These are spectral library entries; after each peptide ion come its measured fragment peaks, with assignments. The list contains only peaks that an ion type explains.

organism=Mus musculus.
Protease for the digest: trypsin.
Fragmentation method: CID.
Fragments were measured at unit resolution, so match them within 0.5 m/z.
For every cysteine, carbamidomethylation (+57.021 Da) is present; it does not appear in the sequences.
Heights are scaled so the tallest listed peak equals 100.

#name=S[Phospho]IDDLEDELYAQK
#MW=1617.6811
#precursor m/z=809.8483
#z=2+
346.2	11.57% (y_3)
413.2	6.67% (b_4-H3PO4)
509.3	33.98% (y_4)
510.4	5.14% (y_4 isotope)
511.1	5.47% (b_4)
526.3	12.45% (b_5-H3PO4)
596.4	4.93% (a_5)
622.4	7.20% (y_5)
655.4	15.88% (b_6-H3PO4)
761.0	100.00% (p-H3PO4²⁺)
770.5	6.31% (b_7-H3PO4)
866.5	27.56% (y_7)
867.6	9.27% (y_7 isotope)
899.4	8.14% (b_8-H3PO4)
995.5	37.40% (y_8)
996.5	11.03% (y_8 isotope)
997.4	5.15% (b_8)
1012.4	27.20% (b_9-H3PO4)
1013.5	8.91% (b_9-H3PO4 isotope)
1110.5	5.15% (b_9)
1175.5	21.31% (b_10-H3PO4)
1176.5	10.27% (b_10-H3PO4 isotope)
1223.7	5.19% (y_10)
1273.6	6.15% (b_10)
1338.7	7.70% (y_11)
1374.7	5.28% (b_12-H3PO4)
Match confidence: 0.99